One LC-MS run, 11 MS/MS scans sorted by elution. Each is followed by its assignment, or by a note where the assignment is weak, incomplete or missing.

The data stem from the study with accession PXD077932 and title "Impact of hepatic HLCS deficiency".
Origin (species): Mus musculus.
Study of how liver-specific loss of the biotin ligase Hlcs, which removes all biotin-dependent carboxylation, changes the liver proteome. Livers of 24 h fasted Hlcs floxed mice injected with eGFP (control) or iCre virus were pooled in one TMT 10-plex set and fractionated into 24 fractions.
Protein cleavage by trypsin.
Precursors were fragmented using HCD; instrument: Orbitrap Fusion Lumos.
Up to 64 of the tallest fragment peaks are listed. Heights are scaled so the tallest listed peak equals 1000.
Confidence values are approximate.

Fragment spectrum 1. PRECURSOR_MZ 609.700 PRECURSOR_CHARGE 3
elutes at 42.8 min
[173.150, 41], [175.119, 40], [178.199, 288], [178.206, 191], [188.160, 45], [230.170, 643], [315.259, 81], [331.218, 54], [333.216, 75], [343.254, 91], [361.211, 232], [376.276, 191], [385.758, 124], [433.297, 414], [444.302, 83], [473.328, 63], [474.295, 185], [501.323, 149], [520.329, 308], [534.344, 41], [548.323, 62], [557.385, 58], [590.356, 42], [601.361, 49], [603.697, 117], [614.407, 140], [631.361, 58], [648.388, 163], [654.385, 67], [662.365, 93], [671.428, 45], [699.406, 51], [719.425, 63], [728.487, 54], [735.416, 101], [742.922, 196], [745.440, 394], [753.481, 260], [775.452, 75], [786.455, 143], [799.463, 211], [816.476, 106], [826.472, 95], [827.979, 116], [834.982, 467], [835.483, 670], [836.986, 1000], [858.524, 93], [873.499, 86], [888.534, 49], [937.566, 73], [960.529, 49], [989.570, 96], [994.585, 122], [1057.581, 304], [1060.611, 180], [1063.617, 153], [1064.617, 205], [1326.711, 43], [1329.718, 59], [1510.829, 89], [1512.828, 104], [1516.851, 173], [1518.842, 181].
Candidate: [TMT6plex]-LSALRPSGPAQSGK[TMT6plex] (99%)
Backbone bonds with an ion: 13 of 13
From protein: Phosphopantothenate--cysteine ligase (Ppcs, Q8VDG5)
Residues: 102-115
Annotation:
mz,ion
376.28,y1 +K[TMT6plex]
433.30,y2 +G
520.33,y3 +S
648.39,y4 +Q
719.43,y5 +A
816.48,y6 +P
873.50,y7 +G
960.53,y8 +S
1057.58,y9 +P
699.41,y12^2+ +ALR
742.92,y13^2+ +S
343.25,b1 +[TMT6plex]-L
501.32,b3 +SA
614.41,b4 +L
385.76,b5^2+ +R
590.36,b10^2+
654.39,b11^2+ +Q
631.36,y4-NH3
753.48,b5-NH3
937.57,b7-NH3
994.59,b8-NH3
315.26,a1
473.33,a3
603.70,precursor-H2O^3+
230.17,whole tag

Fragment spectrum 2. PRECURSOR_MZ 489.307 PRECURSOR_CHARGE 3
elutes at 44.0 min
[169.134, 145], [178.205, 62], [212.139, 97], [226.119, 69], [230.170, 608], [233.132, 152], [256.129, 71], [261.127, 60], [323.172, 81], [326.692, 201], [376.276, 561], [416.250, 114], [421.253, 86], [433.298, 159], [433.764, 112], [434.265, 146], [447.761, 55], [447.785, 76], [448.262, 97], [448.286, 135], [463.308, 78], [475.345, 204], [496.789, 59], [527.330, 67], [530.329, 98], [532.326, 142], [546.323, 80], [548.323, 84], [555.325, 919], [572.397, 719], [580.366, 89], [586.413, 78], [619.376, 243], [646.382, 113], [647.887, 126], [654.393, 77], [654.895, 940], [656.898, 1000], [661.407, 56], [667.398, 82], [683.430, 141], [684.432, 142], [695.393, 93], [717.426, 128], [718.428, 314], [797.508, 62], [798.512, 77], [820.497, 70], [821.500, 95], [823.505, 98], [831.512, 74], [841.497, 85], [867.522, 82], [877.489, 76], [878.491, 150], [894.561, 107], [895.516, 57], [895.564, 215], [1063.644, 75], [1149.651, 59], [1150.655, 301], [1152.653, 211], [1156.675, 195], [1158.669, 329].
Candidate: [TMT6plex]-WRPPQPVK[TMT6plex] (99%)
Backbone bonds with an ion: 6 of 7
From protein: Carbonic anhydrase 3 (Ca3, P16015)
Residues: 244-251
Annotation:
mz,ion
376.28,y1 +K[TMT6plex]
475.35,y2 +V
572.40,y3 +P
797.51,y5 +PQ
894.56,y6 +P
447.79,y6^2+
416.25,b1 +[TMT6plex]-W
447.76,b5^2+
683.43,y4-NH3
555.33,b2-NH3
326.69,b3-NH3^2+
877.49,b5-NH3
323.17,int. PPQ
230.17,whole tag

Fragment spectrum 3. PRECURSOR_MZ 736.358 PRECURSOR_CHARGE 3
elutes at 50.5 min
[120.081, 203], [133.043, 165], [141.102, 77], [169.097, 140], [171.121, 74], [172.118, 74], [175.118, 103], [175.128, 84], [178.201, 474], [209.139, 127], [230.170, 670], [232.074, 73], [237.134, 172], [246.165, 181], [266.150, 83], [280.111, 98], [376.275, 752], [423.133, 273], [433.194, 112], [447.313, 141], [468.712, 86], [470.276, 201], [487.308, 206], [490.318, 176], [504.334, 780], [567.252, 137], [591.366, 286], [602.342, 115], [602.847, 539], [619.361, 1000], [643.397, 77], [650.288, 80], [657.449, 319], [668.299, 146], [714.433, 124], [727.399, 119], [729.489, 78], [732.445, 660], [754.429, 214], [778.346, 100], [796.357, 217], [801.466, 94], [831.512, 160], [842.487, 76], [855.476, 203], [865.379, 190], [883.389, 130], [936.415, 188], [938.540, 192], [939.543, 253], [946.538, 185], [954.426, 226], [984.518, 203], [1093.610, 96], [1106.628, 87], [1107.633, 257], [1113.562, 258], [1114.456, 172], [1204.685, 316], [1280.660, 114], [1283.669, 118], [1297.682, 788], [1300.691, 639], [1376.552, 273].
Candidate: HVDTNTQSAC[Carbamidomethyl]FDVIDQK[TMT6plex] (99%)
Backbone bonds with an ion: 13 of 16
From protein: Protein PRRC2C (Prrc2c, Q3TLH4)
Residues: 861-877
Annotation:
mz,ion
376.28,y1 +K[TMT6plex]
504.33,y2 +Q
619.36,y3 +D
732.45,y4 +I
831.51,y5 +V
946.54,y6 +D
1093.61,y7 +F
237.13,b2 +HV
567.25,b5 +DTN
668.30,b6 +T
796.36,b7 +Q
883.39,b8 +S
954.43,b9 +A
1114.46,b10 +C[Carbamidomethyl]
1376.55,b12 +FD
487.31,y2-NH3
714.43,y4-H2O
650.29,b6-H2O
778.35,b7-H2O
865.38,b8-H2O
433.19,b8-H2O^2+
936.42,b9-H2O
468.71,b9-H2O^2+
209.14,a2
232.07,int. AC[Carbamidomethyl]
423.13,int. C[Carbamidomethyl]FD
120.08,Imm-F
133.04,Imm-C(cam)
230.17,whole tag

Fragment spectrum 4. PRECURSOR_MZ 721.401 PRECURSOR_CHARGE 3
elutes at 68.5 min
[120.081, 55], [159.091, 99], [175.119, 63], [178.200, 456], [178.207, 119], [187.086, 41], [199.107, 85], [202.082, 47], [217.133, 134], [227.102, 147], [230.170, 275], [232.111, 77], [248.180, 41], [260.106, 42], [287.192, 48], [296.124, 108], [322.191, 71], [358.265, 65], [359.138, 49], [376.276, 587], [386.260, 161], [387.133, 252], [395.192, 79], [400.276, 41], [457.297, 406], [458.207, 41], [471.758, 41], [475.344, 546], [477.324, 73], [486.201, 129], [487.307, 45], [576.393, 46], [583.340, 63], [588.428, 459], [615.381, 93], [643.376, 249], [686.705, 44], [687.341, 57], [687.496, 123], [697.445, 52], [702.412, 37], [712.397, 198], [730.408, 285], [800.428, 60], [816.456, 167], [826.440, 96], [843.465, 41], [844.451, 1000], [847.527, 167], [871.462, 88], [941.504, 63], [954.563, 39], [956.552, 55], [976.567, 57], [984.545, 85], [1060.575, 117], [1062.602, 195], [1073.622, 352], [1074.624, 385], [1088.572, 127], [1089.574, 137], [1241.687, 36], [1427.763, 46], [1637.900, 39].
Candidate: [TMT6plex]-GVAWSNPFPEC[Carbamidomethyl]VIVK[TMT6plex] via the M+1 peak (99%)
Backbone bonds with an ion: 14 of 14
Annotation:
mz,ion
376.28,y1 +K[TMT6plex]
475.34,y2 +V
588.43,y3 +I
687.50,y4 +V
847.53,y5 +C[Carbamidomethyl]
976.57,y6 +E
1073.62,y7 +P
287.19,b1 +[TMT6plex]-G
386.26,b2 +V
457.30,b3 +A
643.38,b4 +W
730.41,b5 +S
844.45,b6 +N
941.50,b7 +P
1088.57,b8 +F
712.40,b5-H2O
826.44,b6-H2O
358.27,a2
615.38,a4
702.41,a5
816.46,a6
1060.58,a8
199.11,int. PE-CO
202.08,int. SN
227.10,int. PE
232.11,int. C[Carbamidomethyl]V-CO
260.11,int. C[Carbamidomethyl]V
387.13,int. PEC[Carbamidomethyl]
486.20,int. PEC[Carbamidomethyl]V
120.08,Imm-F
159.09,Imm-W
230.17,whole tag
1074.62,y7 isotope
1089.57,b8 isotope

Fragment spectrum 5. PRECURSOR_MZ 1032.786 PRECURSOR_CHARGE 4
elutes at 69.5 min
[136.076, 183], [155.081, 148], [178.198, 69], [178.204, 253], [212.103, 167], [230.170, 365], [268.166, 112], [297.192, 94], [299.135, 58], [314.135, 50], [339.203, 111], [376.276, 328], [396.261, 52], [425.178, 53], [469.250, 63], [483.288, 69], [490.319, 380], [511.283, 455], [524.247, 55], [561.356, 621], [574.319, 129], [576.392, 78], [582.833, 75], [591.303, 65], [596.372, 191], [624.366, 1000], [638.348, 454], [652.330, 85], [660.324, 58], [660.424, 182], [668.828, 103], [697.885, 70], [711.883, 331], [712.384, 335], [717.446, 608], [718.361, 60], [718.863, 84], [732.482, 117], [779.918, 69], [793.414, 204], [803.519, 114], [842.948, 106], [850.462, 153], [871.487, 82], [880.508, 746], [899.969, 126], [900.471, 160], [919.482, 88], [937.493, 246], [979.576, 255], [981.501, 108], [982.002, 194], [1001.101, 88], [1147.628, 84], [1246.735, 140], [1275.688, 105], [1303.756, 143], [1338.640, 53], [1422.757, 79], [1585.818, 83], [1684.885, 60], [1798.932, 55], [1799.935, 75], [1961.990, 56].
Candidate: [TMT6plex]-GSHIPESPLQFYVNYPNSGSVSAYGPGLVYGVANK[TMT6plex] via the M+1 peak (65%) / [TMT6plex]-GSHIPESPLQFYVNYPN[Deamidated]SGSVSAYGPGLVYGVANK[TMT6plex] (35%)
From protein: Filamin-B (Flnb, Q80X90)
Residues: 1804-1838
Annotation for the leading candidate:
mz,ion
376.28,y1 +K[TMT6plex]
490.32,y2 +N
561.36,y3 +A
660.42,y4 +V
717.45,y5 +G
880.51,y6 +Y
979.58,y7 +V
1246.74,y10 +PGL
1303.76,y11 +G
511.28,b3 +[TMT6plex]-GSH
624.37,b4 +I
850.46,b6 +PE
937.49,b7 +S
469.25,b7^2+
1147.63,b9 +PL
574.32,b9^2+
1275.69,b10 +Q
638.35,b10^2+
1422.76,b11 +F
711.88,b11^2+
1585.82,b12 +Y
793.41,b12^2+
1684.89,b13 +V
842.95,b13^2+
1798.93,b14 +N
899.97,b14^2+
1961.99,b15 +Y
981.50,b15^2+
1799.94,y32-H2O^2+
919.48,b7-H2O
483.29,a3
596.37,a4
155.08,int. GP
212.10,int. PN
268.17,int. PGL
299.14,int. PNS
314.14,int. PES
339.20,int. PLQ
524.25,int. FYVN
652.33,int. PESPLQ
136.08,Imm-Y
230.17,whole tag
712.38,b11^2+ isotope
900.47,b14^2+ isotope
982.00,b15^2+ isotope

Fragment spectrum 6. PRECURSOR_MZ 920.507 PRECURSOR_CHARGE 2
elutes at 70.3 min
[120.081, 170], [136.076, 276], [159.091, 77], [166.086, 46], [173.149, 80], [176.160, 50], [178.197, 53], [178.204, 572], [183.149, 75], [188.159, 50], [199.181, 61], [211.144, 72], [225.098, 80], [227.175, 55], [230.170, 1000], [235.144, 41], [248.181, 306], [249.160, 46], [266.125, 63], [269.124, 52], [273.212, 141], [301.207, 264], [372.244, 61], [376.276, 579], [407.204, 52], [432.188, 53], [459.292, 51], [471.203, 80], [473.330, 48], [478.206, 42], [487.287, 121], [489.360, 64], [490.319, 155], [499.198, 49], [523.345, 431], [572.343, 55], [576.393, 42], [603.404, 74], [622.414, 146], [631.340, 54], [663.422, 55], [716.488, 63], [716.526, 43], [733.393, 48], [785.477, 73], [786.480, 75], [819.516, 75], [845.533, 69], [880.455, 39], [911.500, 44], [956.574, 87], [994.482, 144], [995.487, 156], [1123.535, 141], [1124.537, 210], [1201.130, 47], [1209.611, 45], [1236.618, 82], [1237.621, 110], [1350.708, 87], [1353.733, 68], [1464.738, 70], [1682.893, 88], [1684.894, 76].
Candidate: [TMT6plex]-AWSGTFDELLNK[TMT6plex] via the M+1 peak (99%)
Backbone bonds with an ion: 8 of 11
From protein: Cationic amino acid transporter 2 (Slc7a2, P18581)
Residues: 133-144
Annotation:
mz,ion
376.28,y1 +K[TMT6plex]
490.32,y2 +N
603.40,y3 +L
716.49,y4 +L
845.53,y5 +E
301.21,b1 +[TMT6plex]-A
487.29,b2 +W
631.34,b4 +SG
994.48,b7 +TFD
1123.54,b8 +E
1236.62,b9 +L
273.21,a1
459.29,a2
911.50,precursor-NH3^2+
432.19,int. WSGT
120.08,Imm-F
159.09,Imm-W
230.17,whole tag
995.49,b7 isotope
1124.54,b8 isotope
1237.62,b9 isotope

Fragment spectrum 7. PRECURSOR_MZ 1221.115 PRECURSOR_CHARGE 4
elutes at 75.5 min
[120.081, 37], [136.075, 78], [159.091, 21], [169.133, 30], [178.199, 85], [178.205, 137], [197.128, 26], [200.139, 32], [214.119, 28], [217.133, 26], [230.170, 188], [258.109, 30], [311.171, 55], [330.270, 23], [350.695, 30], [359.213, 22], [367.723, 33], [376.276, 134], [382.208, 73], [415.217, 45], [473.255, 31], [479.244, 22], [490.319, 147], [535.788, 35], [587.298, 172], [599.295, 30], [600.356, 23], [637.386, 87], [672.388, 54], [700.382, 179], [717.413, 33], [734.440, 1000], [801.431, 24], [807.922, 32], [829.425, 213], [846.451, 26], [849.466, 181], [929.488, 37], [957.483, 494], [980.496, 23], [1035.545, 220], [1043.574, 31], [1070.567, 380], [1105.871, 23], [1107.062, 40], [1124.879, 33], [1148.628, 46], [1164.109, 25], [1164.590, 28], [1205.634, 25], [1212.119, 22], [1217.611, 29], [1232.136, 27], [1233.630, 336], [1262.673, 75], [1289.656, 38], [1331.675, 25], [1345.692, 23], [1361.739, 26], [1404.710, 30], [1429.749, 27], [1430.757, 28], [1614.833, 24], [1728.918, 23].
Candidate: [TMT6plex]-ENNIEQIYPVNAISFHNIHNTFATGGSDGFVNIWDPFNK[TMT6plex] via the M+3 peak (80%) / [TMT6plex]-ENNIEQIYPVNAISFHNIHN[Deamidated]TFATGGSDGFVNIWDPFNK[TMT6plex] via the M+2 peak (15%)
From protein: Mitotic checkpoint protein BUB3 (Bub3, Q9WVA3)
Residues: 228-266
Annotation for the leading candidate:
mz,ion
376.28,y1 +K[TMT6plex]
490.32,y2 +N
637.39,y3 +F
734.44,y4 +P
367.72,y4^2+
849.47,y5 +D
1035.55,y6 +W
1148.63,y7 +I
1262.67,y8 +N
1361.74,y9 +V
359.21,b1 +[TMT6plex]-E
473.26,b2 +N
587.30,b3 +N
700.38,b4 +I
829.43,b5 +E
957.48,b6 +Q
1070.57,b7 +I
1233.63,b8 +Y
1429.75,b10 +PV
1614.83,b12 +NA
1107.06,b17^2+
1232.14,b19^2+ +IH
717.41,y4-NH3
1404.71,b22-NH3^2+
672.39,a4
801.43,a5
929.49,a6
1205.63,a8
169.13,int. PV-CO
197.13,int. PV
214.12,int. VN
258.11,int. EQ
311.17,int. PVN
382.21,int. PVNA
120.08,Imm-F
136.08,Imm-Y
159.09,Imm-W
230.17,whole tag
1430.76,b10 isotope

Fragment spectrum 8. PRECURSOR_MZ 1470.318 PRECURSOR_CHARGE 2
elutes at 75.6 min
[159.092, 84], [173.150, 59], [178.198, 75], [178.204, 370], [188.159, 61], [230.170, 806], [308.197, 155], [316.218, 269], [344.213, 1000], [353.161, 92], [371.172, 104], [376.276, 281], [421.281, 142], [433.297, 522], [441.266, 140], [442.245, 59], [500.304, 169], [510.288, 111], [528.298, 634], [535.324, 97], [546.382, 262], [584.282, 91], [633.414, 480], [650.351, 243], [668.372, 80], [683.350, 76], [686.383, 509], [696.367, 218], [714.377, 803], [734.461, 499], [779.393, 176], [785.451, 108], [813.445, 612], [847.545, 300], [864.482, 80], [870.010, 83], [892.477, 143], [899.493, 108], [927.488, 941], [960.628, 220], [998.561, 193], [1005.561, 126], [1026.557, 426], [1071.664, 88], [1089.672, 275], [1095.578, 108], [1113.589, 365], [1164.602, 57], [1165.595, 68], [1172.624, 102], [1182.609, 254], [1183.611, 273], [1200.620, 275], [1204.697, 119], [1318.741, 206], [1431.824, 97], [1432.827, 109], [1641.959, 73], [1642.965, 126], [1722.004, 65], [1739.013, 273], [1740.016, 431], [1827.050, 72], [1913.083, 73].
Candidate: [TMT6plex]-NPSWVNVSSPPLLNDELLTSLGK[TMT6plex] via the M+1 peak (99%)
Backbone bonds with an ion: 21 of 22
From protein: Aldo-keto reductase family 1 member D1 (Akr1d1, Q8VCX1)
Residues: 226-248
Annotation:
mz,ion
376.28,y1 +K[TMT6plex]
433.30,y2 +G
546.38,y3 +L
633.41,y4 +S
734.46,y5 +T
847.55,y6 +L
960.63,y7 +L
1089.67,y8 +E
1204.70,y9 +D
1318.74,y10 +N
1431.82,y11 +L
1641.96,y13 +PL
1739.01,y14 +P
870.01,y14^2+
1913.08,y16 +SS
344.21,b1 +[TMT6plex]-N
441.27,b2 +P
528.30,b3 +S
714.38,b4 +W
813.45,b5 +V
927.49,b6 +N
1026.56,b7 +V
1113.59,b8 +S
1200.62,b9 +S
1071.66,y8-H2O
510.29,b3-H2O
696.37,b4-H2O
1095.58,b8-H2O
1182.61,b9-H2O
316.22,a1
500.30,a3
686.38,a4
785.45,a5
899.49,a6
998.56,a7
1172.62,a9
308.20,int. PPL
353.16,int. PSW-H2O
371.17,int. PSW
421.28,int. PPLL
535.32,int. PPLLN
584.28,int. PSWVN
650.35,int. PPLLND
683.35,int. PSWVNV
159.09,Imm-W
230.17,whole tag
1183.61,b9-H2O isotope
1432.83,y11 isotope
1642.97,y13 isotope
1740.02,y14 isotope

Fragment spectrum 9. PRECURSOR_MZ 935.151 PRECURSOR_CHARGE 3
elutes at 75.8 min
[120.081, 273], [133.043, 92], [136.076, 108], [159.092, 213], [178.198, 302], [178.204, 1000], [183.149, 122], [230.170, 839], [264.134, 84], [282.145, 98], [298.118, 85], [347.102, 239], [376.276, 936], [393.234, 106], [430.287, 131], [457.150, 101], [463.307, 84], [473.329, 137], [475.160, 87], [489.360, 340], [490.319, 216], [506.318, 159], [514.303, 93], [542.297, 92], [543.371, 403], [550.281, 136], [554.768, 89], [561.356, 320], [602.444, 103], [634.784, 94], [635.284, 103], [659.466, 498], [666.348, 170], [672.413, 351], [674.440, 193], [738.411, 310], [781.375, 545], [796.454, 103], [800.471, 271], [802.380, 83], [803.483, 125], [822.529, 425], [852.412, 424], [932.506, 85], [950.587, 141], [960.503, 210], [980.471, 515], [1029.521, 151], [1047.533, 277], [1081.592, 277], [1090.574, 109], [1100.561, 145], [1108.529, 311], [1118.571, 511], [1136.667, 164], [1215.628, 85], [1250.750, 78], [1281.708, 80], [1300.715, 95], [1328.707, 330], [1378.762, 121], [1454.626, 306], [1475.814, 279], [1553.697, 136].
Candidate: [TMT6plex]-YLC[Carbamidomethyl]DAQQC[Carbamidomethyl]ADVIWQYGLLK[TMT6plex] via the M+1 peak (99%)
Backbone bonds with an ion: 16 of 18
From protein: Glutathione S-transferase LANCL1 (Lancl1, O89112)
Residues: 298-316
Annotation:
mz,ion
376.28,y1 +K[TMT6plex]
489.36,y2 +L
602.44,y3 +L
659.47,y4 +G
822.53,y5 +Y
950.59,y6 +Q
1136.67,y7 +W
393.23,b1 +[TMT6plex]-Y
506.32,b2 +L
666.35,b3 +C[Carbamidomethyl]
781.38,b4 +D
852.41,b5 +A
980.47,b6 +Q
1108.53,b7 +Q
1454.63,b10 +C[Carbamidomethyl]AD
1553.70,b11 +V
347.10,int. C[Carbamidomethyl]DA
475.16,int. C[Carbamidomethyl]DAQ
133.04,Imm-C(cam)
136.08,Imm-Y
159.09,Imm-W
230.17,whole tag

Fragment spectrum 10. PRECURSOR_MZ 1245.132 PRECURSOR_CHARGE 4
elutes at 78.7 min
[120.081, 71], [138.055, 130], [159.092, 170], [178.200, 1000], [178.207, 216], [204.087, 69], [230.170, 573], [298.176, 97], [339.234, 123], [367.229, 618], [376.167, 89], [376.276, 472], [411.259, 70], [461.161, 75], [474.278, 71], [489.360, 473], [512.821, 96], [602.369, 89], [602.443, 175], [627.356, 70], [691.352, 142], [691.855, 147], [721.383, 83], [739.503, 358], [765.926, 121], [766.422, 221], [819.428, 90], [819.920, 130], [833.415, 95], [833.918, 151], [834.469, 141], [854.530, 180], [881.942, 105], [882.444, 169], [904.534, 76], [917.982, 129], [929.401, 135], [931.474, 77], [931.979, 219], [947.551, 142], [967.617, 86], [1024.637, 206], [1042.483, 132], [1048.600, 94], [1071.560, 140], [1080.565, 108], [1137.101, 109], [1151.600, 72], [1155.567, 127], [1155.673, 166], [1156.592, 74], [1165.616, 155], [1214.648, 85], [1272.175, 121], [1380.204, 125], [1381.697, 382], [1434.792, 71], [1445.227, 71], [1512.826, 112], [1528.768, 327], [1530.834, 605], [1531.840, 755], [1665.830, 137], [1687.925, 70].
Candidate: [TMT6plex]-HPQELLTSMDFHPVPSIIGVNTDEC[Carbamidomethyl]GWGVPMFMGLDHIIK[TMT6plex] via the M+1 peak (75%) / [TMT6plex]-HPQELLTSMDFHPVPSIIGVN[Deamidated]TDEC[Carbamidomethyl]GWGVPMFMGLDHIIK[TMT6plex] (20%)
From protein: Pyrethroid hydrolase Ces2a (Ces2a, Q8QZR3)
Residues: 321-360
Annotation for the leading candidate:
mz,ion
376.28,y1 +K[TMT6plex]
489.36,y2 +I
602.44,y3 +I
739.50,y4 +H
854.53,y5 +D
967.62,y6 +L
1024.64,y7 +G
512.82,y7^2+
1155.67,y8 +M
1530.83,y11 +PMF
765.93,y11^2+
367.23,b1 +[TMT6plex]-H
721.38,b4 +PQE
834.47,b5 +L
947.55,b6 +L
474.28,b6^2+
1048.60,b7 +T
1381.70,b10 +SMD
691.35,b10^2+
1528.77,b11 +F
1665.83,b12 +H
833.42,b12^2+
881.94,b13^2+ +P
931.47,b14^2+ +V
1214.65,b20^2+
1512.83,y11-H2O
1156.59,b19-NH3^2+
339.23,a1
298.18,int. PSI
376.17,int. PMF
411.26,int. PSII
461.16,int. C[Carbamidomethyl]GWG
120.08,Imm-F
159.09,Imm-W
230.17,whole tag
691.86,b10^2+ isotope
766.42,y11^2+ isotope
833.92,b12^2+ isotope
882.44,b13^2+ isotope
931.98,b14^2+ isotope
1531.84,y11 isotope

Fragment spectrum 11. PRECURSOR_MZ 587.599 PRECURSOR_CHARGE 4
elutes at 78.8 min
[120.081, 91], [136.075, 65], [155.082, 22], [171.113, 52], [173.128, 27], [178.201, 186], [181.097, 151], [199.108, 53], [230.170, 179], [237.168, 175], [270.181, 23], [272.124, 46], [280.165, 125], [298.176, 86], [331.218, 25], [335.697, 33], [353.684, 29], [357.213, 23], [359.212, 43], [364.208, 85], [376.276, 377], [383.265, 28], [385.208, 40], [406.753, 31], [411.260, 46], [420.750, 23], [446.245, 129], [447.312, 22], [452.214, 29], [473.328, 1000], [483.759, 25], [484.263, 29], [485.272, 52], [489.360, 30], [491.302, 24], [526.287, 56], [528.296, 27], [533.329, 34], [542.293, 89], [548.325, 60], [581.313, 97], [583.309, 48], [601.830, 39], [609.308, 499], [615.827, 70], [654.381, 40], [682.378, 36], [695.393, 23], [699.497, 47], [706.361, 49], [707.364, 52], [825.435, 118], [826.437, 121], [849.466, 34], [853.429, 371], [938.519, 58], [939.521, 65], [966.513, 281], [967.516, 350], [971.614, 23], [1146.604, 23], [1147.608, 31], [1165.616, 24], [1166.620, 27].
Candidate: [TMT6plex]-ESYPFLPTVIDGVLLPK[TMT6plex] via the M+1 peak (99%)
Backbone bonds with an ion: 9 of 16
From protein: Liver carboxylesterase 1 (Ces1, Q8VCC2)
Residues: 313-329
Annotation:
mz,ion
376.28,y1 +K[TMT6plex]
473.33,y2 +P
237.17,y2^2+
699.50,y4 +LL
359.21,b1 +[TMT6plex]-E
446.25,b2 +S
609.31,b3 +Y
706.36,b4 +P
853.43,b5 +F
966.51,b6 +L
1146.60,b8-H2O
331.22,a1
581.31,a3
825.44,a5
938.52,a6
171.11,int. PT-CO
181.10,int. PT-H2O
199.11,int. PT
270.18,int. GVL
272.12,int. DGV
280.17,int. PTV-H2O
298.18,int. PTV
383.27,int. GVLL
385.21,int. VIDG
411.26,int. LPTV
526.29,int. PTVID
583.31,int. PTVIDG
120.08,Imm-F
136.08,Imm-Y
230.17,whole tag
707.36,b4 isotope
826.44,a5 isotope
939.52,a6 isotope
967.52,b6 isotope
1147.61,b8-H2O isotope